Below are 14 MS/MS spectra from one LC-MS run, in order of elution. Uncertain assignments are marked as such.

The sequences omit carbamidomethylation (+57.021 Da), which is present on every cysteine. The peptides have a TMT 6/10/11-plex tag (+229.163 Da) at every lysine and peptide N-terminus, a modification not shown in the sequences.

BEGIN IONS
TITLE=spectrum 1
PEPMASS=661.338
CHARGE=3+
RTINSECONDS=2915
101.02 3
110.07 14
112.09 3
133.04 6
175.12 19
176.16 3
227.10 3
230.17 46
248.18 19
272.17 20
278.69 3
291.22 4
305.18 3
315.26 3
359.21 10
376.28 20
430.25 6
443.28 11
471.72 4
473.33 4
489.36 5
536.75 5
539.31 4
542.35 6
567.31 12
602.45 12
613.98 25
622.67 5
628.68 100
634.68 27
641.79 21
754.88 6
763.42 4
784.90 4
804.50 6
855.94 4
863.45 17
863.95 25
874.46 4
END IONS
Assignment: EAHCQS[Phospho]RSDLLK - fair; EAHCQSRS[Phospho]DLLK - speculative
The fragments leave the site open.
Protein: Voltage-dependent calcium channel gamma-8 subunit (Cacng8, Q8VHW2); Residues: 232-243
Fragment annotation (top candidate):
110.07 H immonium
112.09 R-NH3 immonium
133.04 C(cam) immonium
230.17 whole tag
359.21 b1+
376.28 y1+
430.25 b2+
489.36 y2+
539.31 a3+
567.31 b3+
602.45 y3+
628.68 p-H3PO4+++
641.79 b9-H3PO4++
754.88 b11-H3PO4++
763.42 y11-H3PO4++
804.50 y5+

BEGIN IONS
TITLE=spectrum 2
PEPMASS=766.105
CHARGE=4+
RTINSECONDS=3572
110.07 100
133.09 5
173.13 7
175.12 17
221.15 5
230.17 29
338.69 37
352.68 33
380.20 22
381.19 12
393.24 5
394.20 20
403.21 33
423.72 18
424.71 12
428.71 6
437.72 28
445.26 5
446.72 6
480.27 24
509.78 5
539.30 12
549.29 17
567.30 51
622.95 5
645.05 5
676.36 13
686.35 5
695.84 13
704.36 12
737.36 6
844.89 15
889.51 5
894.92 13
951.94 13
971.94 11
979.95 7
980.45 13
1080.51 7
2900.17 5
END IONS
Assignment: YSSHTSLGNVS[Phospho]NDENEEKENNR - good; YSSHT[Phospho]SLGNVSNDENEEKENNR - speculative
The fragments leave the site open.
Calculated monoisotopic mass: 3060.3828 Da; Bonds covered: 10 of 21; Protein: Transcription factor RFX4 (Rfx4, Q7TNK1); Residues: 30-51; Order taken from the database: T5-S6, L7-D13, E14-E16, K18-E19
Fragment annotation (top candidate):
110.07 H immonium
175.12 y1+
230.17 whole tag
352.68 b4++
393.24 b1+
394.20 b5-H2O++
403.21 y3+
437.72 b6-H2O++
445.26 y5++
446.72 b6++
480.27 b2+
509.78 y6++
539.30 a3+
549.29 b3-H2O+
567.30 b3+
676.36 a4+
686.35 b4-H2O+
695.84 y9++
704.36 b4+
844.89 y12-H3PO4++
889.51 y5+
979.95 y15-H3PO4++
980.45 y15-H3PO4++ isotope

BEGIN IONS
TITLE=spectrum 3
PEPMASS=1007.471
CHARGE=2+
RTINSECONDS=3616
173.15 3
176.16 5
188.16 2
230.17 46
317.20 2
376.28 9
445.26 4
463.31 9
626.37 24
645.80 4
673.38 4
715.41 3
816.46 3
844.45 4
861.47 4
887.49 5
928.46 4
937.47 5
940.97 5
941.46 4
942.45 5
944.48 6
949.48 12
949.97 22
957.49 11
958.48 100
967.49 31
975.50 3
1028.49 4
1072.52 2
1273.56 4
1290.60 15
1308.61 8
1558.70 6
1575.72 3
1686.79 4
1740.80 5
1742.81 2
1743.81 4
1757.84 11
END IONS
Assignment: SQNREDS[Phospho]FDYSK - firm
Calculated monoisotopic mass: 2012.9246 Da; Bonds covered: 7 of 11; Protein: Tight junction protein 2 (Tjp2, Q9Z0U1); Residues: 982-993; Order taken from the database: N3-R4, D6-D9
Fragment annotation:
230.17 whole tag
317.20 b1+
376.28 y1+
445.26 b2+
463.31 y2+
626.37 y3+
645.80 b9-H3PO4++
715.41 b4+
816.46 a5+
844.45 b5+
942.45 b6-NH3+
957.49 y6-H3PO4+
958.48 p-H3PO4++
1028.49 b7-H3PO4+
1072.52 y7-H3PO4+
1290.60 b9-H3PO4+

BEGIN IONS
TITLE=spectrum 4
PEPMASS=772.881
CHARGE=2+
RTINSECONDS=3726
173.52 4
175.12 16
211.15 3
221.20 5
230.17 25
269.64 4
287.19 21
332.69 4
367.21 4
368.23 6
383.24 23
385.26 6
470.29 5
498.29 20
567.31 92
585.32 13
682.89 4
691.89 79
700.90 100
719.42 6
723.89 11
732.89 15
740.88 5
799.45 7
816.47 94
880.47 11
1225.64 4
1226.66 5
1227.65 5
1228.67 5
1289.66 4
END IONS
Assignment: GPNS[Phospho]PPPGM[Oxidation]PLR - good
Calculated monoisotopic mass: 1543.7421 Da; Bonds covered: 5 of 11; Protein: ATPase PAAT (Paat, Q9D2Q3); Residues: 420-431; Order taken from the database: P2-N3, P5-M9, P10-L11
Fragment annotation:
175.12 y1+
230.17 whole tag
287.19 b1+
368.23 y3-NH3+
385.26 y3+
470.29 a3+
498.29 b3+
567.31 b4-H3PO4+
719.42 y7-CH4SO+
723.89 p-H3PO4++
740.88 p-CH4SO++
816.47 y8-CH4SO+
880.47 y8+

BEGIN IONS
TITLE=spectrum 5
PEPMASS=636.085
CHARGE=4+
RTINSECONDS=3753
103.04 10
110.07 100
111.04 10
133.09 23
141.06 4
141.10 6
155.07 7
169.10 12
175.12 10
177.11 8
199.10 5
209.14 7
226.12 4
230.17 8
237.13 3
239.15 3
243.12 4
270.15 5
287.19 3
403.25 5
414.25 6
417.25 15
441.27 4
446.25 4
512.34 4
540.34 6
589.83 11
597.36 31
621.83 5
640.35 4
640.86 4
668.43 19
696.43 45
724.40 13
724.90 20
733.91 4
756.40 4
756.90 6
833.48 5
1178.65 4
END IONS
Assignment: GPGVGVHVPATPQGS[Phospho]PM[Oxidation]KDR - good
Calculated monoisotopic mass: 2540.2976 Da; Bonds covered: 8 of 19; Protein: Tubulin-specific chaperone cofactor E-like protein (Tbcel, Q8C5W3); Residues: 27-46; Order taken from the database: P2-G3, V8-S15, P16-D19
Fragment annotation:
110.07 H immonium
141.10 internal-PA-CO
169.10 internal-PA
175.12 y1+
209.14 internal-VH-CO
226.12 internal-PQ
230.17 whole tag
237.13 internal-VH
270.15 internal-PAT
287.19 b1+
414.25 y5-CH4SO++
417.25 b7++
441.27 b3+
446.25 y5++
512.34 a4+
540.34 b4+
597.36 b5+
621.83 y9-H3PO4++
668.43 a6+
696.43 b6+
733.91 b14-NH3++
756.40 y12-H3PO4++
756.90 y12-H3PO4++ isotope
833.48 b7+

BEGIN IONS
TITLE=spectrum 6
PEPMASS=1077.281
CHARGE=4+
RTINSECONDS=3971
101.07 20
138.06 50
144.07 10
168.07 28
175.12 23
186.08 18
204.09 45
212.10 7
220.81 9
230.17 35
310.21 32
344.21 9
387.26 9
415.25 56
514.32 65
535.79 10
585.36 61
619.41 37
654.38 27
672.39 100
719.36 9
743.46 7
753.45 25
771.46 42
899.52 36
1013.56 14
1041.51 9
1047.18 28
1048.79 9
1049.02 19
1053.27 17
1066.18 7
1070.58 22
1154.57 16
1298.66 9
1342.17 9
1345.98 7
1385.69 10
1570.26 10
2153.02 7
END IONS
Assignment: NAVASVQNGPGGGTSSSSIGNAS[Phospho]KSDESGAEETDKSR - speculative; NAVASVQNGPGGGTSSSSIGNASKS[Phospho]DESGAEETDKSR - speculative; NAVASVQNGPGGGTS[Phospho]SSSIGNASKSDESGAEETDKSR - speculative; NAVASVQNGPGGGTSS[Phospho]SSIGNASKSDESGAEETDKSR - speculative
The fragments leave the site open.
Fragment annotation (top candidate):
101.07 Q immonium
175.12 y1+
212.10 internal-GPG
230.17 whole tag
310.21 y3++
344.21 b1+
387.26 a2+
415.25 b2+
514.32 b3+
585.36 b4+
619.41 y3+
654.38 b5-H2O+
672.39 b5+
719.36 y11++
743.46 a6+
753.45 b6-H2O+
771.46 b6+
899.52 b7+
1013.56 b8+
1070.58 b9+
1154.57 y18-H3PO4++

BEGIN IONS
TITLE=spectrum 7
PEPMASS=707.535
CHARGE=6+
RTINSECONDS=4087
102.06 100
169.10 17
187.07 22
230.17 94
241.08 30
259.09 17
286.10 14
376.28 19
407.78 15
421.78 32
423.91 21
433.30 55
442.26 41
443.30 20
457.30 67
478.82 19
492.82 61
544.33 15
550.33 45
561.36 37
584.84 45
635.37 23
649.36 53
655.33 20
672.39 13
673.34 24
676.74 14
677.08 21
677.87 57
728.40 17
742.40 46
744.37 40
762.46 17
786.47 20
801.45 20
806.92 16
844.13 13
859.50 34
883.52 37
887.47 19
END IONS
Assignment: SKPAAADS[Phospho]EGEEEEEDTAKEKEPPQQGK - firm
Calculated monoisotopic mass: 4239.1446 Da; Bonds covered: 11 of 27; Protein: ATP-binding cassette sub-family F member 1 (Abcf1, Q6P542); Residues: 187-214; Order taken from the database: S1-A4, S8-E12, E13-D16, T17-E22, P24-Q25
Fragment annotation:
102.06 E immonium
169.10 internal-PA
187.07 internal-AD
230.17 whole tag
241.08 internal-EE-H2O
259.09 internal-EE
376.28 y1+
421.78 b4++
433.30 y2+
442.26 y6++
457.30 b5++
492.82 b6++
544.33 y3-NH3+
550.33 b7++
561.36 y3+
584.84 b8-H3PO4++
649.36 b9-H3PO4++
672.39 y4-NH3+
676.74 y12+++
677.08 y12+++ isotope
677.87 b10-H3PO4++
742.40 b11-H3PO4++
786.47 y5+
806.92 b12-H3PO4++
844.13 y16+++
883.52 y6+

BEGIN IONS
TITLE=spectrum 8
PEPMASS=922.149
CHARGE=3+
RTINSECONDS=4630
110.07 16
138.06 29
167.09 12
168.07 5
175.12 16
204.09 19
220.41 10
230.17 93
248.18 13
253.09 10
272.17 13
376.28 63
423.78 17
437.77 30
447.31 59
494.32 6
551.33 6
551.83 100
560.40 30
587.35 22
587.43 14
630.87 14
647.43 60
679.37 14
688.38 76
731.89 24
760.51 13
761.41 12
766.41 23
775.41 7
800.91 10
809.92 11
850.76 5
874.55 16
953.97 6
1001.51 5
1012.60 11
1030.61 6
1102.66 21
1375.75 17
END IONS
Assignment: KSAELDASDSSS[Phospho]SSNLSLAK - speculative; KSAELDASDSSSSS[Phospho]NLSLAK - speculative; KSAELDASDSS[Phospho]SSSNLSLAK - speculative; KSAELDASDSSSS[Phospho]SNLSLAK - speculative
The fragments leave the site open.
Protein: MAP/microtubule affinity-regulating kinase 3 (Mark3, Q03141); Residues: 367-386
Fragment annotation (top candidate):
230.17 whole tag
376.28 y1+
437.77 b4++
447.31 y2+
494.32 b5++
551.83 b6++
560.40 y3+
587.35 b7++
587.43 b1+
630.87 b8++
647.43 y4+
679.37 b9-H2O++
688.38 b9++
731.89 b10++
760.51 y5+
766.41 b11-H2O++
775.41 b11++
809.92 b12-H3PO4++
874.55 b4+
953.97 b15-H3PO4++
1030.61 y8-H2O+
1102.66 b6+
1375.75 b9+

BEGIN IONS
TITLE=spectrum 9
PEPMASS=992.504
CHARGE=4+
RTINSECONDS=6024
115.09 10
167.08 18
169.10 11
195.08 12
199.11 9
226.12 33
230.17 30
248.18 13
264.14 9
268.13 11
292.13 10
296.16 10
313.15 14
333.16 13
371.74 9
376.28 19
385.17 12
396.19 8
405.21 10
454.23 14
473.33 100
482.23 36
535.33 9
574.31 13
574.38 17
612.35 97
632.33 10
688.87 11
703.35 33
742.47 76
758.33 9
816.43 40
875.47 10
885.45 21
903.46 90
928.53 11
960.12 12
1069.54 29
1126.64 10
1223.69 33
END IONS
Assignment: SQEELSPS[Phospho]PPLLNPSTPQSTESQPPTGEPATPK - good
Calculated monoisotopic mass: 3965.9553 Da; Bonds covered: 11 of 32; Protein: MSL complex subunit 3 (Msl3, Q9WVG9); Residues: 308-340; Order taken from the database: S1-E3, P7-Q23, P25-T26, G27-E28, P29-A30
Fragment annotation:
169.10 internal-PA
199.11 internal-TP
226.12 internal-PQ
230.17 whole tag
296.16 internal-PPT
313.15 internal-PQS
371.74 y5++
376.28 y1+
385.17 internal-PTGE
473.33 y2+
482.23 internal-PPTGE
535.33 internal-PPLLN
574.31 b3+
574.38 y3+
612.35 y10++
703.35 b4+
742.47 y5+
816.43 b5+
875.47 a6+
885.45 b6-H2O+
903.46 b6+
928.53 y7+
1069.54 b8-H3PO4+
1126.64 y9+
1223.69 y10+

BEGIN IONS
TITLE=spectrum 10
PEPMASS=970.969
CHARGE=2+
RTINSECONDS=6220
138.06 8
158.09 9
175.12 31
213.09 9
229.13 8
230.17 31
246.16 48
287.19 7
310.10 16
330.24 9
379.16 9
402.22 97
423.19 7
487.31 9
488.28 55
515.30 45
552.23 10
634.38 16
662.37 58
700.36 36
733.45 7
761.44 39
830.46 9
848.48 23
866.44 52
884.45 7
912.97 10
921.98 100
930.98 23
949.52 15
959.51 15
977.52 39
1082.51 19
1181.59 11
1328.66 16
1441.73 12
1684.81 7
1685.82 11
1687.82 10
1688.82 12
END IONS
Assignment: GDIFVSEPS[Phospho]PDLEAR - firm
Calculated monoisotopic mass: 1939.9131 Da; Bonds covered: 11 of 14; Protein: Tectonin beta-propeller repeat-containing protein 1 (Tecpr1, Q80VP0); Residues: 743-757; Order taken from the database: P8-S9, P10-D11, L12-E13
Fragment annotation:
158.09 y1-NH3+
175.12 y1+
213.09 internal-PD
229.13 y2-NH3+
230.17 whole tag
246.16 y2+
287.19 b1+
402.22 b2+
487.31 a3+
488.28 y4+
515.30 b3+
634.38 a4+
662.37 b4+
700.36 y6+
733.45 a5+
761.44 b5+
830.46 b6-H2O+
848.48 b6+
866.44 y8-H3PO4+
921.98 p-H3PO4++
949.52 a7+
959.51 b7-H2O+
977.52 b7+
1082.51 y10-H3PO4+
1181.59 y11-H3PO4+
1328.66 y12-H3PO4+
1441.73 y13-H3PO4+

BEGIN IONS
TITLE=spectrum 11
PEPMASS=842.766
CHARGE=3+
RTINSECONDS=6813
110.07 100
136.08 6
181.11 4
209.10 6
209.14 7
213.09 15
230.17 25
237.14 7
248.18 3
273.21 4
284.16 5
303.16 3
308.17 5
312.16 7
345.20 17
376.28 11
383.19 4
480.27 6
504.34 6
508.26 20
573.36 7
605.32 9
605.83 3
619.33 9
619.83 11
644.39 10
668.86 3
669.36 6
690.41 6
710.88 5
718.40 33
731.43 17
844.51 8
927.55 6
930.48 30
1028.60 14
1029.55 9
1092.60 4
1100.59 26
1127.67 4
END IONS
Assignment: DYPLPDVAHVTM[Oxidation]LSAS[Phospho]QK - firm
Calculated monoisotopic mass: 2525.2643 Da; Bonds covered: 11 of 17; Protein: Cytochrome c oxidase subunit 4 isoform 1, mitochondrial (Cox4i1, P19783); Residues: 43-60; Order taken from the database: P5-D6, T11-S16
Fragment annotation:
110.07 H immonium
136.08 Y immonium
181.11 internal-AH-CO
209.10 internal-AH
209.14 internal-HV-CO
213.09 internal-PD
230.17 whole tag
237.14 internal-HV
308.17 internal-VAH
312.16 internal-PDV
345.20 b1+
376.28 y1+
383.19 internal-PDVA
480.27 a2+
504.34 y2+
508.26 b2+
573.36 y3-H3PO4+
605.32 b3+
619.33 b9++
619.83 b9++ isotope
644.39 y4-H3PO4+
668.86 b10++
690.41 a4+
718.40 b4+
731.43 y5-H3PO4+
844.51 y6-H3PO4+
930.48 b6+
1029.55 b7+
1092.60 y8-H3PO4+
1100.59 b8+

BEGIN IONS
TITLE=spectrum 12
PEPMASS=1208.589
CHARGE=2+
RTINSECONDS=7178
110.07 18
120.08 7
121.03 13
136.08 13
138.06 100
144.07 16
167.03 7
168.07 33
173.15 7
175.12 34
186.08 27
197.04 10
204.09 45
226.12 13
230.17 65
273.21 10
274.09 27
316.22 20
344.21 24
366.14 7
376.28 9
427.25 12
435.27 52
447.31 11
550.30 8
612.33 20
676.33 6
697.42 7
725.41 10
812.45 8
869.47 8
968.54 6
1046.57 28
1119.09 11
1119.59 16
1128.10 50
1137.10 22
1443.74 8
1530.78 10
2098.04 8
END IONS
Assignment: NM[Oxidation]ANLS[Phospho]GVNGSPQSALDFIR - tentative; NM[Oxidation]ANLSGVNGS[Phospho]PQSALDFIR - speculative
The fragments leave the site open.
Protein: Glutamate receptor ionotropic, NMDA 2B (Grin2b, Q01097); Residues: 907-926
Fragment annotation (top candidate):
120.08 F immonium
175.12 y1+
230.17 whole tag
316.22 a1+
344.21 b1+
427.25 b2-CH4SO+
435.27 y3+
550.30 y4+
612.33 b4-CH4SO+
676.33 b4+
725.41 b5-CH4SO+
1046.57 y9+
1443.74 y14-NH3+

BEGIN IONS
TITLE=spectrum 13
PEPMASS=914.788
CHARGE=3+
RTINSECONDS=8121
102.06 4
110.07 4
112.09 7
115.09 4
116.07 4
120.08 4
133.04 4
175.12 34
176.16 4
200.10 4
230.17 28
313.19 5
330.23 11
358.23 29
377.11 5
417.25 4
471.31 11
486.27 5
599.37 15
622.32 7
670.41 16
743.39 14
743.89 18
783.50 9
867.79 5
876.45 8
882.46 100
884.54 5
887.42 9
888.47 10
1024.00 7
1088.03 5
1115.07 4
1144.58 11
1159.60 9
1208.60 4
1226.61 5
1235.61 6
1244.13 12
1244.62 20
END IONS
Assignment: QLQALTCDLESLRGTNES[Phospho]LER - good; QLQALTCDLESLRGT[Phospho]NESLER - speculative
The fragments leave the site open.
Calculated monoisotopic mass: 2741.3258 Da; Bonds covered: 9 of 20; Protein: Glial fibrillary acidic protein (Gfap, P03995); Residues: 285-305; Order taken from the database: C7-D8, L9-S18, L19-E20
Fragment annotation (top candidate):
102.06 E immonium
112.09 R-NH3 immonium
133.04 C(cam) immonium
175.12 y1+
230.17 whole tag
313.19 internal-LQA
330.23 a1+
358.23 b1+
377.11 internal-TCD
417.25 y3+
471.31 b2+
486.27 y4-H3PO4+
599.37 b3+
622.32 y11-H3PO4++
670.41 b4+
743.39 y13-H3PO4++
743.89 y13-H3PO4++ isotope
783.50 b5+
884.54 b6+
887.42 y8-H3PO4+
1159.60 b8+

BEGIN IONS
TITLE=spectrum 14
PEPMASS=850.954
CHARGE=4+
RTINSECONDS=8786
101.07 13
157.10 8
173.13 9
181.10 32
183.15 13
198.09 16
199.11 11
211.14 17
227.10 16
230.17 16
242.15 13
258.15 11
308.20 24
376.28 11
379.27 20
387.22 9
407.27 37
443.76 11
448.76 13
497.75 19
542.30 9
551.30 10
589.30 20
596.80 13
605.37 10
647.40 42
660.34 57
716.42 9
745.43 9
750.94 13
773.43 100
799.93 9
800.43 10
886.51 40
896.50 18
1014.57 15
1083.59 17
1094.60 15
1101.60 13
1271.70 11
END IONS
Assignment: MGTPSHELNTTSSGAEVIQKTLEEGLGR - tentative
Fragment annotation:
101.07 Q immonium
230.17 whole tag
387.22 y7++
660.34 y6+
773.43 y7+
886.51 y14++
1094.60 y19-NH3++

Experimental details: Origin (species): Mus musculus. Phosphoproteomics of mouse models of neurodegeneration (CK-p25, 5XFAD, Tau P301S) in hippocampus and cortex, compared with wild-type or control mice. TMT-multiplexed peptides were enriched for phosphotyrosine, MAPK/CDK substrate motifs or global phosphopeptides. The protein sample was treated with trypsin for digestion. Fragmentation mode: HCD.